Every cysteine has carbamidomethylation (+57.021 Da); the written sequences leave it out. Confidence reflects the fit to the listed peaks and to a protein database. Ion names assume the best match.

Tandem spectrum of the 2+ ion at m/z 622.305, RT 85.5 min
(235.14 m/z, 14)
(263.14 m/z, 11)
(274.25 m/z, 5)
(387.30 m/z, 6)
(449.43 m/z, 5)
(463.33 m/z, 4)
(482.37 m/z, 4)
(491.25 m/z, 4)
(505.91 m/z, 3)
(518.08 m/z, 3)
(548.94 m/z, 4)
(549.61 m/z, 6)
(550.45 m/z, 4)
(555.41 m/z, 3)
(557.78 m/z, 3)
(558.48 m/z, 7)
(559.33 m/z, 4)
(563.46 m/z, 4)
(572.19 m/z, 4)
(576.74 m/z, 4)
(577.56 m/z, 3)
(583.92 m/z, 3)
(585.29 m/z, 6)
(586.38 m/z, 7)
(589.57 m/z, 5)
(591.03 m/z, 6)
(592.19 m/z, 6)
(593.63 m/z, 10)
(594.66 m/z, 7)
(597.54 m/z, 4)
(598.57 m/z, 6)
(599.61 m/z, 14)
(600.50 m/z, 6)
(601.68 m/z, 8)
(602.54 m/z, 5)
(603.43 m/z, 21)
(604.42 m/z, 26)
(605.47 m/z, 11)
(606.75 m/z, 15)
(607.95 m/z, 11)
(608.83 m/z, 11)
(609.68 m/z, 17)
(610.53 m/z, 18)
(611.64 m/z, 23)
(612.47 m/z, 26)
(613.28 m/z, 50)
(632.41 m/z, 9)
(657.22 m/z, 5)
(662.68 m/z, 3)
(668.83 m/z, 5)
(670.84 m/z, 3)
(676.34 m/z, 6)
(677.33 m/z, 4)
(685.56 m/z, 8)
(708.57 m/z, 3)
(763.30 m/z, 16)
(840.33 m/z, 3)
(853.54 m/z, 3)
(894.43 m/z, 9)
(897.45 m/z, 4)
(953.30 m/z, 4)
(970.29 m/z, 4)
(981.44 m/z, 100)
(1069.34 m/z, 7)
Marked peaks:
y8: 981.44
prec-H2O^2: 613.28
b5: 612.47
y6: 763.30
a2: 235.14
b2: 263.14
y5: 632.41
y7: 894.43
b9: 1069.34
y3: 387.30
y2: 274.25
b8: 970.29
b4-H2O: 463.33
b8-NH3: 953.30
b7-NH3: 840.33
Call: YVSMMNMIVR
Estimated confidence: 99%
Modified residues: none; Cleavages seen: 7 of 9; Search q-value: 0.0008; Source protein: DNA replication licensing factor MCM6 (MCM6, P53091); Position in protein: 909-918; Species: Saccharomyces cerevisiae; Order not fixed by the main ion series: Y1-V2, N6-M7

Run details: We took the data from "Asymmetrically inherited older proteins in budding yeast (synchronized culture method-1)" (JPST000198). Origin (species): Saccharomyces cerevisiae. The study looks for older proteins that are asymmetrically kept by budding yeast mother cells during division. Cells were synchronized in G1 with alpha-factor mating pheromone, then grown through one cycle while newly made proteins were labelled with a stable isotope amino acid. Mother and daughter cells were then separated and analysed in three datasets, each split into fractions. Conditions of this sample: material: daughter cells; treatment: alpha-factor synchronization; time: one cell cycle after G1 release; fraction: fraction 22. The protease used was trypsin. Spectra were acquired on LTQ Orbitrap. Expect fragment mass errors of up to 0.5 m/z.